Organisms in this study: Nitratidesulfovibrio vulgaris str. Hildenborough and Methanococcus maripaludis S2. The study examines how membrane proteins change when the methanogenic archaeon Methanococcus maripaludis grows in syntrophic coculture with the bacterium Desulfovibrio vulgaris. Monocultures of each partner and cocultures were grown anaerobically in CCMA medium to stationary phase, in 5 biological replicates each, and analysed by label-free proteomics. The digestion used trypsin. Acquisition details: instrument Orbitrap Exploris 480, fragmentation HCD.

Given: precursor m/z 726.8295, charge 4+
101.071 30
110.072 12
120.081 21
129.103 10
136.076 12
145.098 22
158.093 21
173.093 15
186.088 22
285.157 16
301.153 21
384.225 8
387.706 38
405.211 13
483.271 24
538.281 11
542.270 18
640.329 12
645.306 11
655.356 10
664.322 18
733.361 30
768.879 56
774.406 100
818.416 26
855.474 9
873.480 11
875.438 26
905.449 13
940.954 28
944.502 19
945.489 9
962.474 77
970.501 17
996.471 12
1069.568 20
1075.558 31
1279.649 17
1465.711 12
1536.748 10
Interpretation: NADWNEREFM[Oxidation]EMYDIAVPGHPNPR
Est. probability: 0.30
Runners-up: NADWNEREFMEM[Oxidation]YDIAVPGHPNPR (prob. 0.30)
Neutral mass: 2903.289 Da
Interpreted peaks (first sequence): 110.072 (H immonium), 120.081 (F immonium), 136.076 (Y immonium), 158.093 (a2), 186.088 (b2), 387.706 (y7++), 483.271 (y4), 774.406 (y7), 873.480 (y8), 944.502 (y9)
Likely co-fragmented peptide: TAQMNVAGEGFIGSYLHSNGK (3+, m/z 727.69): 173.093 (b2), 301.153 (b3), 405.211 (y4), 542.270 (y5), 645.306 (b6), 655.356 (y6), 818.416 (y7), 905.449 (y8), 962.474 (y9), 1075.558 (y10), 1279.649 (y12), 1465.711 (y14), 1536.748 (y15)